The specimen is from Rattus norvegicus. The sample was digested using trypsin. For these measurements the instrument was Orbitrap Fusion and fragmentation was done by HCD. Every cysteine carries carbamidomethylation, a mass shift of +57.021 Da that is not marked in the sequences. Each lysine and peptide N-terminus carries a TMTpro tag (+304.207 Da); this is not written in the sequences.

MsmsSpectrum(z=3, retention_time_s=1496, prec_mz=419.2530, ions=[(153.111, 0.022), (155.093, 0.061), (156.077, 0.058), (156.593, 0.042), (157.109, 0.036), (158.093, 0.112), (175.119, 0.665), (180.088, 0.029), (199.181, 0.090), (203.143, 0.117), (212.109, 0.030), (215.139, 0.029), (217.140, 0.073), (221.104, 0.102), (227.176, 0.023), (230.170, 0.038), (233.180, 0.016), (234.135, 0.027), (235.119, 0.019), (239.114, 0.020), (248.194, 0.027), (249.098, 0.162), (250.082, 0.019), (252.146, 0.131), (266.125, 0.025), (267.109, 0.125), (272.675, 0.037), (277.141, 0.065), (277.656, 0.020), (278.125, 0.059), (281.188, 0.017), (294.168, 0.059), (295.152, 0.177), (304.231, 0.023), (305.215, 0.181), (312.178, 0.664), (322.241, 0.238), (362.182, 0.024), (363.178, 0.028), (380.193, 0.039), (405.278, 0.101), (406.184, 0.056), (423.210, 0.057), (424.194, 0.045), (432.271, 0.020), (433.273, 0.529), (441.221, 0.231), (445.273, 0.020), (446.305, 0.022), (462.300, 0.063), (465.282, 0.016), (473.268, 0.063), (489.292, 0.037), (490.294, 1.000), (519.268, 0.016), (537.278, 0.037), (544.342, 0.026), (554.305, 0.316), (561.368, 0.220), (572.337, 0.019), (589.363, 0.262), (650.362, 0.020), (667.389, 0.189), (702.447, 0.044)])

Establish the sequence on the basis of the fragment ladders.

Taking the precursor at m/z 419.2530 with its charge of 3+, we get a neutral mass of 1254.737 Da.

y series read C-terminus first; origin at water plus a proton (19.018):
y1 175.119: +156.101 = R
y2 312.178: +137.059 = H
y3 441.221: +129.043 = E
y4 554.305: +113.084 = L/I
y5 667.389: +113.084 = L/I
What is left from the last y ion to MH+: 588.36 = a gap that fits Q + R, after taking off the terminal +304.21 (order open)

The b ladder begins at 1.007 (a proton) and is read from the N-terminus:
b1 433.273: +432.266 = Q with the terminal +304.21
b2 490.294: +57.021 = G
b3 589.363: +99.069 = V
b4 702.447: +113.084 = L/I

The peptide that matches is QGVLLEHR, with a calculated mass of 1254.737 Da. The ladders do not distinguish L from I.

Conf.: 99%
Annotation:
y2++	156.59
y1-H2O	157.11
y1-NH3	158.09
y1	175.12
internal LL-CO	199.18
y3-H2O++	212.11
internal LL	227.18
internal EH-CO	239.11
internal EH-H2O	249.10
internal EH	267.11
y4++	277.66
y2-H2O	294.17
y2-NH3	295.15
whole tag	305.22
y2	312.18
internal LEH-H2O	362.18
internal LEH	380.19
a1	405.28
y3-H2O	423.21
y3-NH3	424.19
b1	433.27
y3	441.22
a2	462.30
b2-NH3	473.27
b2	490.29
y4-NH3	537.28
y4	554.31
a3	561.37
b3-NH3	572.34
b3	589.36
y5-NH3	650.36
y5	667.39
b4	702.45